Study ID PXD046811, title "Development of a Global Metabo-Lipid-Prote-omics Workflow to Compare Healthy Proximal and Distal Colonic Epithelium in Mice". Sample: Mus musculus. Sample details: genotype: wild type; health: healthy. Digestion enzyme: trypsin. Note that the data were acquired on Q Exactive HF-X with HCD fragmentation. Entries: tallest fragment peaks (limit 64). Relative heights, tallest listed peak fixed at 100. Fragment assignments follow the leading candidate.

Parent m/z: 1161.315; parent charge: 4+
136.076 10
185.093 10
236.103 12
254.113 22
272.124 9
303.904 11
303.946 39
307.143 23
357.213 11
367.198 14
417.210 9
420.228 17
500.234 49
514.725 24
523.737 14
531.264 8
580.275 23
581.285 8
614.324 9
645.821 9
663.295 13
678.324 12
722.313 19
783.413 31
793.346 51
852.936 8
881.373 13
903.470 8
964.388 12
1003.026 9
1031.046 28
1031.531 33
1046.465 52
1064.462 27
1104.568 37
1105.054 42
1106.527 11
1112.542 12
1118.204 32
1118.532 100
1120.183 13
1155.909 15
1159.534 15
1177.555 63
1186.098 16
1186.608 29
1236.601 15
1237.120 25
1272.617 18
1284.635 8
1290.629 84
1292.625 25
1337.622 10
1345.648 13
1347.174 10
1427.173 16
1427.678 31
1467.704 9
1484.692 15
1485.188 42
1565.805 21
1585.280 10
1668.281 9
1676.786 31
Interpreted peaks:
307.143  y2+ +C(+57.02)K
420.228  y3+ +I
1565.805  y13+
783.413  y13++
1031.046  y18++
1104.568  y19++ +F
1186.098  y20++ +Y
1236.601  y21++ +T
1345.648  y22++ +W(+31.99)
1427.173  y23++ +Y
1484.692  y24++ +D
1676.786  y28++
1118.204  y28+++
1155.909  y29+++ +L
417.210  b4+
531.264  b5+ +N
678.324  b6+ +F
793.346  b7+ +D
1064.462  b10+ +PSS
1177.555  b11+ +L
1290.629  b12+ +L
1668.281  y28-NH3++
1046.465  b10-H2O+
1159.534  b11-H2O+
1272.617  b12-H2O+
185.093  internal-PS
254.113  internal-PSS-H2O
272.124  internal-PSS
500.234  internal-PSSLD
663.295  internal-PSSLDY
722.313  internal-PFTNFD
136.076  immonium Y
1118.532  y28+++ M+1
1186.608  y20++ M+1
1427.678  y23++ M+1
1485.188  y24++ M+1
First choice: APFTNFDPSSLLPSSLDYW(+31.99)TYFGSLTHPPLHESVTWVIC(+57.02)K
Confidence in the match: uncertain, 40%
Other candidates: something else (uncertain, 60%)